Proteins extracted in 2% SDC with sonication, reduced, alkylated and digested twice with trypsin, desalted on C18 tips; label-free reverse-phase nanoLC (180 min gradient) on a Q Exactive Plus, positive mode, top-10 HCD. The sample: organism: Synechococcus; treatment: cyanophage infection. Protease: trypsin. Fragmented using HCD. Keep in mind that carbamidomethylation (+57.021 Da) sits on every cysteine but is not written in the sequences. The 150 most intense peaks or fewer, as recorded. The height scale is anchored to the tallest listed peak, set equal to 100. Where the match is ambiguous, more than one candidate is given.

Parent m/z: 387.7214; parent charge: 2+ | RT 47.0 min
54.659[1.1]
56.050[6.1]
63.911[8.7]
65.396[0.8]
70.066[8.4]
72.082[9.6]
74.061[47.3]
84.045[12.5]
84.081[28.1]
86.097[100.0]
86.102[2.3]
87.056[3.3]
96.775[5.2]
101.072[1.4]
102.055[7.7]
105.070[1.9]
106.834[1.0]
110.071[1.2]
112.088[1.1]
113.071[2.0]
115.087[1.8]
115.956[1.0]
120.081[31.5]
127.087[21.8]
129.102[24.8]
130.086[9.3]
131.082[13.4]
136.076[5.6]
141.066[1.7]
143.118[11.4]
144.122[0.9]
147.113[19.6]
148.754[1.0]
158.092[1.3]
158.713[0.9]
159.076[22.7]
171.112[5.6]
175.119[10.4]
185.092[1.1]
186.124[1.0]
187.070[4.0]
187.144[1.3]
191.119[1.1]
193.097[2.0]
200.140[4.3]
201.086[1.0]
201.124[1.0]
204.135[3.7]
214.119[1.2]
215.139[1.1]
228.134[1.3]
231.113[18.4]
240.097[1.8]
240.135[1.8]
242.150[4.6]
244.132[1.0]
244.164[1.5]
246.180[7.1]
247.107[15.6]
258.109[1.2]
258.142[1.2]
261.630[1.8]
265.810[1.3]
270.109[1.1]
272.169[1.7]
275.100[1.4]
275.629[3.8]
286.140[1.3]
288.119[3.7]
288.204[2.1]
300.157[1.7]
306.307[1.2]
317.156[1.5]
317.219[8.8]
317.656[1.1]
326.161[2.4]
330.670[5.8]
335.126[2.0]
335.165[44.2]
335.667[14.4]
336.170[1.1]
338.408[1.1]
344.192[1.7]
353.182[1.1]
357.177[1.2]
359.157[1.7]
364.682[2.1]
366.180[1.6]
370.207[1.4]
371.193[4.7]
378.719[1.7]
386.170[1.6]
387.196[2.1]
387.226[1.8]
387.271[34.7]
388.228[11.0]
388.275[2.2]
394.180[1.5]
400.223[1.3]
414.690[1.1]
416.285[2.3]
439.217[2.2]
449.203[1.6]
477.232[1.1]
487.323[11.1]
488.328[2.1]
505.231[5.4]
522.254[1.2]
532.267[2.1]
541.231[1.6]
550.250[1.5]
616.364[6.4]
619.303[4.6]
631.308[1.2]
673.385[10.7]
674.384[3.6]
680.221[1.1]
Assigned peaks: y1 at 147.113 | y2 at 246.180 | y3 at 317.219 | y4 at 416.285 | y5 at 487.323 | y5²⁺ at 244.164 | y6 at 616.364 | y7 at 673.385 | b2 at 159.076 | b3 at 288.119 | b4 at 359.157 | y1-H2O at 129.102 | y1-NH3 at 130.086 | b2-H2O at 141.066 | b3-H2O at 270.109 | a1 at 74.061 | a2 at 131.082 | parent-H2O²⁺ at 378.719 | int(GEA-H2O) at 240.097 | int(AVA) at 242.150 | int(GEA) at 258.109 | int(EAV) at 300.157 | int(GEAV) at 357.177 | int(EAVA) at 371.193 | imm. V at 72.082 | imm. E-H2O at 84.045 | imm. K-NH3 at 84.081 | imm. E at 102.055 | y5 isotope at 488.328 | y7 isotope at 674.384
Interpretation: TGEAVAVK
Probability: 99%
Modified residues: none; Elemental formula: C33H59N9O12; Precursor mass error: -0.1 ppm; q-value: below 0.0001; Measured neutral mass: 773.428 Da; Order taken from the database: none